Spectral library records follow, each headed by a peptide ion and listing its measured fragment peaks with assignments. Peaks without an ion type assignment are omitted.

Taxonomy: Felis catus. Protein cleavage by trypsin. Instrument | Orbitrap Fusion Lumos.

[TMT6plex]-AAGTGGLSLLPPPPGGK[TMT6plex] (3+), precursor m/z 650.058
230.169 508 intact tag
294.189 414 y4++
342.715 845 y5++
376.275 492 y1
391.241 508 y6++
429.263 69 b3
433.295 70 y2
439.767 510 y7++
490.317 142 y3
530.312 106 b4
587.370 568 y4
644.354 429 b6
684.423 999 y5
757.438 232 b7
781.475 400 y6
826.460 634 b8-H2O
844.469 692 b8
878.527 427 y7
929.560 115 a9
939.544 204 b9-H2O
957.554 588 b9
1070.639 330 b10
How sure: confident

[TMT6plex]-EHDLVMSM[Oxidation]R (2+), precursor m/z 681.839
110.071 27 Imm-H
158.092 12 y1-NH3
175.118 36 y1
230.169 68 intact tag
331.217 24 a1
359.212 50 b1
362.694 46 b4++
412.227 13 b5++
468.276 24 a2
496.270 11 b2
611.297 111 b3
649.838 999 p-CH4SO++
688.379 92 y6-CH4SO
724.380 41 b4
752.375 16 y6
795.454 16 a5
803.404 28 y7-CH4SO
823.448 78 b5
940.465 51 y8-CH4SO
954.487 27 b6
How sure: probable
Not ruled out: [TMT6plex]-EHDLVM[Oxidation]SMR - unlikely